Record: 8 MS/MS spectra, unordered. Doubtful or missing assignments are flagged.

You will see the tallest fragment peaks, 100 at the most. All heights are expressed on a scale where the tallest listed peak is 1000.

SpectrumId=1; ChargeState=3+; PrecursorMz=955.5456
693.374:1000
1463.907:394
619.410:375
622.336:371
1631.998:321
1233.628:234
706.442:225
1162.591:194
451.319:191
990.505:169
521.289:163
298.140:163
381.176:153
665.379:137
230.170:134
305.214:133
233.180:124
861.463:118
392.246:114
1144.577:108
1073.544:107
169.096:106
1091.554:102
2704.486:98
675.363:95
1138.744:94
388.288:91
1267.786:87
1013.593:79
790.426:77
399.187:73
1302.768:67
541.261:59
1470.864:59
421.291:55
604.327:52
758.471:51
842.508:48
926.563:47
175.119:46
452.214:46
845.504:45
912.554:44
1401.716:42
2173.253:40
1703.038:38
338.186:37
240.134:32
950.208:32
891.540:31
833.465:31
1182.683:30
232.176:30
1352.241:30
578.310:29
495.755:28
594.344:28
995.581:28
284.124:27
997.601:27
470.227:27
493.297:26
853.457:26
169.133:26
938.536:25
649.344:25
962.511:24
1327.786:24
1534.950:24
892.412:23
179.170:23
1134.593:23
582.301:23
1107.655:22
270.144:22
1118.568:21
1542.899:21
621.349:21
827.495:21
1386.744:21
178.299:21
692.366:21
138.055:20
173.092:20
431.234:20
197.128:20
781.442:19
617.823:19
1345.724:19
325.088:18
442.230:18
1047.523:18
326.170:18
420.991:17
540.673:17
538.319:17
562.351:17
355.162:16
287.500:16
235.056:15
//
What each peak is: 451.319 is y1, 619.410 is y3, 706.442 is y4, 1138.744 is y5, 1267.786 is y6, 1463.907 is y8, 1534.950 is y9, 1631.998 is y10, 1703.038 is y11, 392.246 is b1, 521.289 is b2, 622.336 is b3, 693.374 is b4, 790.426 is b5, 861.463 is b6, 990.505 is b7, 1091.554 is b8, 1162.591 is b9, 1233.628 is b10, 1401.716 is b12, 604.327 is b3-H2O, 675.363 is b4-H2O, 1073.544 is b8-H2O, 1144.577 is b9-H2O, 493.297 is a2, 594.344 is a3, 665.379 is a4, 833.465 is a6, 962.511 is a7, 1134.593 is a9, 169.096 is internal-AP, 169.133 is internal-PV-CO, 173.092 is internal-TA, 197.128 is internal-PV, 240.134 is internal-APA, 270.144 is internal-TAP, 298.140 is internal-PAE, 326.170 is internal-PVE, 399.187 is internal-ETAP, 470.227 is internal-PAETA, 541.261 is internal-PAETAA, 562.351 is internal-EK(+304.21), 758.471 is internal-PVEK(+304.21), 845.504 is internal-PVEK(+304.21)S, 926.563 is internal-PAPVEK(+304.21), 305.214 is intact tag
Peptide call: (+304.21)-SETAPAETAAPAPVEK(+304.21)SPAK(+304.21)
Confidence: 99%
Calculated mass: 2863.6113 Da
Error: +1.3 ppm
Intensity explained: 74%
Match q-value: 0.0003
Observed mass: 2863.615 Da

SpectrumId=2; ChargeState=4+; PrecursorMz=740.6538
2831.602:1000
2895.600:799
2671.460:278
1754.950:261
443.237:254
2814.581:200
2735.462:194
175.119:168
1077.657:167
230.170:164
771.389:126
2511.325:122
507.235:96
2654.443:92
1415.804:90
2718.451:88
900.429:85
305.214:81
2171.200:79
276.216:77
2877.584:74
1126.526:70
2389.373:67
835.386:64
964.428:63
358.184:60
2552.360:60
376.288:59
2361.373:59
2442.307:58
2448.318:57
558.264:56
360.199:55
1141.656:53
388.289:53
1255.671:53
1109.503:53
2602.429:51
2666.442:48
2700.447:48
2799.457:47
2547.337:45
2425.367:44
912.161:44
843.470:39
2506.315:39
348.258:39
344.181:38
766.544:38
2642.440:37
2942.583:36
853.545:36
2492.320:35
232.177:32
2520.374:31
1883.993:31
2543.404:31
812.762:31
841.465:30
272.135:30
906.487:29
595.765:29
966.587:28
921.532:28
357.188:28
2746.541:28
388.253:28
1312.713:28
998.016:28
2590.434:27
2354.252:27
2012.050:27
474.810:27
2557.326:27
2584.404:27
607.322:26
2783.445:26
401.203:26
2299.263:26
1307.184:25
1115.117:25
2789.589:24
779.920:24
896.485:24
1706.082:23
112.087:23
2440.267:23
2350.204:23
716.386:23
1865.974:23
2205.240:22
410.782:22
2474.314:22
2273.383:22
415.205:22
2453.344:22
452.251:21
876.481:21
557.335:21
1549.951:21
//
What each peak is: 175.119 is y1, 360.199 is y3, 507.235 is y4, 835.386 is y7, 964.428 is y8, 595.765 is y10^2, 452.251 is b1, 1141.656 is b4, 2671.460 is b15, 272.135 is y2-NH3, 443.237 is y4-CH4SO, 558.264 is y5-CH4SO, 771.389 is y7-CH4SO, 900.429 is y8-CH4SO, 1126.526 is y10-CH4SO, 1754.950 is y13-CH4SO, 1883.993 is y14-CH4SO, 2012.050 is y15-CH4SO, 1077.657 is b4-CH4SO, 1706.082 is b7-CH4SO, 2389.373 is b13-CH4SO, 112.087 is immonium R-NH3, 305.214 is intact tag
Peptide call: (+304.21)-M(+15.99)K(+304.21)QEPVK(+304.21)PEEGRDM(+15.99)ANR
Confidence: 90%
Calculated mass: 2958.5837 Da
Error: +0.8 ppm
Intensity explained: 29%
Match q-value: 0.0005
Observed mass: 2958.586 Da

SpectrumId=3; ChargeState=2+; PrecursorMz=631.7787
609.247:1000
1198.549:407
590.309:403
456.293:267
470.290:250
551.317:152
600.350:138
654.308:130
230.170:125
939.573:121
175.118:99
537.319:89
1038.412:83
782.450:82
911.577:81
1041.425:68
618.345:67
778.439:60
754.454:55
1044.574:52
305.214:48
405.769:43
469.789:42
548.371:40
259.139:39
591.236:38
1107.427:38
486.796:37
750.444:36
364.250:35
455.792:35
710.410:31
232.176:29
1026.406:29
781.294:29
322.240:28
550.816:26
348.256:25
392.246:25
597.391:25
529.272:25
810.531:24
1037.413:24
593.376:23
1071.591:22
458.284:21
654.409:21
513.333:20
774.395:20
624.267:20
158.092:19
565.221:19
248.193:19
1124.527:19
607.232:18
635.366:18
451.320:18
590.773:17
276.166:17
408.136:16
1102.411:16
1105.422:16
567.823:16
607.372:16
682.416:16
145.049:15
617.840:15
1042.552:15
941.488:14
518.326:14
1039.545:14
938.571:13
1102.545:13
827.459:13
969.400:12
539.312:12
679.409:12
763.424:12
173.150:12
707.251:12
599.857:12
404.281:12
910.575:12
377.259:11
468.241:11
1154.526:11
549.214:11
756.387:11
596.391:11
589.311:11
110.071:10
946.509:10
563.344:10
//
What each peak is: 175.118 is y1, 276.166 is y2, 609.247 is y5, 392.246 is b1, 654.308 is b3, 158.092 is y1-NH3, 259.139 is y2-NH3, 408.136 is y3-NH3, 591.236 is y5-H2O, 707.251 is y6-NH3, 590.309 is b3-CH4SO, 774.395 is b5-CH4SO, 364.250 is a1, 305.214 is intact tag
Peptide call: [+304.2071]-SM[+15.9949]DPSC[+45.9877]TR
Confidence: 90%
Observed mass: 1261.543 Da

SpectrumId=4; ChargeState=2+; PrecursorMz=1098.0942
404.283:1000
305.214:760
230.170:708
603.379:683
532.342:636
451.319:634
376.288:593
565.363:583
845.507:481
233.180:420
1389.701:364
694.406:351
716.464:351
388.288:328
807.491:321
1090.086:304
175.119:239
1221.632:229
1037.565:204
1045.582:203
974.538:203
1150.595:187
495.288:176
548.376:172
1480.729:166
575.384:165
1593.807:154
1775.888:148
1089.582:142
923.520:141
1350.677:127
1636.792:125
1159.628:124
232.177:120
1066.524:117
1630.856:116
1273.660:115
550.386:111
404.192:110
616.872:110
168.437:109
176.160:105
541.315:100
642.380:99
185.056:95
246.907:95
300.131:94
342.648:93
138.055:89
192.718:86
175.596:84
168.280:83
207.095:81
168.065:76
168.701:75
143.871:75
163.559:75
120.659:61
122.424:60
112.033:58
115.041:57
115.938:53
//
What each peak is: 451.319 is y1, 565.363 is y2, 694.406 is y3, 807.491 is y4, 1150.595 is y7, 1221.632 is y8, 1350.677 is y9, 404.283 is b1, 532.342 is b2, 603.379 is b3, 716.464 is b4, 845.507 is b5, 974.538 is b6, 1045.582 is b7, 1159.628 is b8, 1273.660 is b9, 376.288 is a1, 575.384 is a3, 1089.582 is parent-NH3^2, 300.131 is internal-ANN, 305.214 is intact tag, 1090.086 is parent-NH3^2 isotope
Peptide call: (+304.21)-VQALEEANNDLENK(+304.21)
Confidence: 99%
Calculated mass: 2194.1727 Da
Error: +0.5 ppm
Intensity explained: 59%
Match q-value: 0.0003
Observed mass: 2194.174 Da

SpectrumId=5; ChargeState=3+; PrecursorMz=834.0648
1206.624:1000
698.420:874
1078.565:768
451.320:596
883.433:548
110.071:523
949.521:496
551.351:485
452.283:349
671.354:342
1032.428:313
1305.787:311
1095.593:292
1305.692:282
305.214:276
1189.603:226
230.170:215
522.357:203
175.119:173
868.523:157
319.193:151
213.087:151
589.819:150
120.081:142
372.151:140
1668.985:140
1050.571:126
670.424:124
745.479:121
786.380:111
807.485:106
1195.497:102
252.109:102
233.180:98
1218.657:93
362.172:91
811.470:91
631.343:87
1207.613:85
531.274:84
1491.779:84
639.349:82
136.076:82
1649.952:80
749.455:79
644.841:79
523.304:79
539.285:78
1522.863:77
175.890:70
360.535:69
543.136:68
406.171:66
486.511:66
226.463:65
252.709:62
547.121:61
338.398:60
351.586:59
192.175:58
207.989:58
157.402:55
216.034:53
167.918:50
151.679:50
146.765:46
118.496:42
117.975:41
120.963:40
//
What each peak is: 451.320 is y1, 522.357 is y2, 671.354 is y3, 786.380 is y4, 883.433 is y5, 1032.428 is y6, 1195.497 is y7, 452.283 is b1, 551.351 is b2, 698.420 is b3, 949.521 is b5, 1078.565 is b6, 1206.624 is b7, 1305.692 is b8, 531.274 is b6-NH3^2, 1189.603 is b7-NH3, 644.841 is b8-NH3^2, 670.424 is a3, 1050.571 is a6, 213.087 is internal-PD, 252.109 is internal-HN, 372.151 is internal-NEQ, 110.071 is immonium H, 120.081 is immonium F, 136.076 is immonium Y, 305.214 is intact tag
Peptide call: [+304.2071]-FVFHNEQVYC[+45.9877]PDC[+45.9877]AK[+304.2071]
Confidence: 90%
Observed mass: 2499.173 Da

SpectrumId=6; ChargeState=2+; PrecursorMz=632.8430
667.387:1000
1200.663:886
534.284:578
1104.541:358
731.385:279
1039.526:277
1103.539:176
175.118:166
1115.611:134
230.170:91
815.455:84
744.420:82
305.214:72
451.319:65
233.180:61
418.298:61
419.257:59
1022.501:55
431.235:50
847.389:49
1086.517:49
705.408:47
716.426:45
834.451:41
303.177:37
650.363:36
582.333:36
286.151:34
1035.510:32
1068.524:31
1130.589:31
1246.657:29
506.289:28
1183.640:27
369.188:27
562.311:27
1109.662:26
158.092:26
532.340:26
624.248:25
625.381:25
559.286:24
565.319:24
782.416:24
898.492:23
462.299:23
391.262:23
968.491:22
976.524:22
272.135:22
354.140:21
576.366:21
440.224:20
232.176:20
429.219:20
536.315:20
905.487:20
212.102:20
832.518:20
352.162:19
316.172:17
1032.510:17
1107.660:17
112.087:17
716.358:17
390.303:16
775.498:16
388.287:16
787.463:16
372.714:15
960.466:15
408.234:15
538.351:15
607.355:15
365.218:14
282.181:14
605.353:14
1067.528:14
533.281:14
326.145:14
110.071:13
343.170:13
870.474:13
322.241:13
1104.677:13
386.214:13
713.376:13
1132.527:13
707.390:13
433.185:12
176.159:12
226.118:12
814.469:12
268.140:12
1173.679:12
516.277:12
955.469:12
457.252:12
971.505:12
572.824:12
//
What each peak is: 175.118 is y1, 431.235 is y4, 847.389 is y8, 418.298 is b1, 576.366 is b3, 705.408 is b4, 834.451 is b5, 905.487 is b6, 976.524 is b7, 158.092 is y1-NH3, 272.135 is y2-NH3, 343.170 is y3-NH3, 390.303 is a1, 112.087 is immonium R-NH3, 305.214 is intact tag
Peptide call: (+304.21)-LSAEEAANR
Confidence: 90%
Calculated mass: 1263.6744 Da
Error: -2.3 ppm
Intensity explained: 10%
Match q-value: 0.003
Observed mass: 1263.671 Da

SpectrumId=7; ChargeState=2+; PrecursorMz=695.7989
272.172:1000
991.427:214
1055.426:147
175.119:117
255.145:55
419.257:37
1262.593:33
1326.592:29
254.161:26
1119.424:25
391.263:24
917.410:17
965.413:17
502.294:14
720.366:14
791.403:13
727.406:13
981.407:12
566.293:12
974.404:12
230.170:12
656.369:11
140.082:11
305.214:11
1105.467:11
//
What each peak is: 175.119 is y1, 272.172 is y2, 419.257 is b1, 566.293 is b2, 1119.424 is b7, 254.161 is y2-H2O, 255.145 is y2-NH3, 502.294 is b2-CH4SO, 720.366 is b4-CH4SO, 791.403 is b5-CH4SO, 1055.426 is b7-CH4SO, 391.263 is a1, 305.214 is intact tag
Peptide call: [+304.2071]-NM[+15.9949]M[+15.9949]AAC[+45.9877]DPR
Confidence: 90%
Observed mass: 1389.583 Da

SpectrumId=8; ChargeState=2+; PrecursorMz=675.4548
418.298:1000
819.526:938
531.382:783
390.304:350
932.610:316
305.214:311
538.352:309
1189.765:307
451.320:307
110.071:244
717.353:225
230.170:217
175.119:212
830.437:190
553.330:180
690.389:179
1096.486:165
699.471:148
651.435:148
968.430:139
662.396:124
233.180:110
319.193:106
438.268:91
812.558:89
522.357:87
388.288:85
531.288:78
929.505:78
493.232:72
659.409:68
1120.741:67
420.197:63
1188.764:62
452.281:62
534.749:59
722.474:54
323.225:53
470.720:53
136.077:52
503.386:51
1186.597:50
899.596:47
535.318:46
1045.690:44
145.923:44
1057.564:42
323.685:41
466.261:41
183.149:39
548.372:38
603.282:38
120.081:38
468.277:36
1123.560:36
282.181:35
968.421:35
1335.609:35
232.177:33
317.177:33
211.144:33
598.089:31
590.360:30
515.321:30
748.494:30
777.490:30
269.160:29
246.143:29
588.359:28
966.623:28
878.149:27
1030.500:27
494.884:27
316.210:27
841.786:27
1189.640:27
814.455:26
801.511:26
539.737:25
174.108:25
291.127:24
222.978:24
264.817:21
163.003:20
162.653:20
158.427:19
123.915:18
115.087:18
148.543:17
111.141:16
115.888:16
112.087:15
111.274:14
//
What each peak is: 451.320 is y1, 538.352 is y2, 651.435 is y3, 722.474 is y4, 819.526 is y5, 932.610 is y6, 418.298 is b1, 531.382 is b2, 699.471 is b4, 812.558 is b5, 899.596 is b6, 801.511 is y5-H2O, 390.304 is a1, 503.386 is a2, 183.149 is internal-LP-CO, 211.144 is internal-LP, 282.181 is internal-LPA, 305.214 is intact tag
Peptide call: (+304.21)-ILPALSK(+304.21)
Confidence: 50%
Alternative assignments: (+304.21)-LLPAISK(+304.21) [50%]
Mass alone cannot separate the I and L versions.
Observed mass: 1348.895 Da

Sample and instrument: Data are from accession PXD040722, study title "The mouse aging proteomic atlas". Organism(s): Mus musculus. Digestion: trypsin. Mass spectrometer: Orbitrap Fusion Lumos.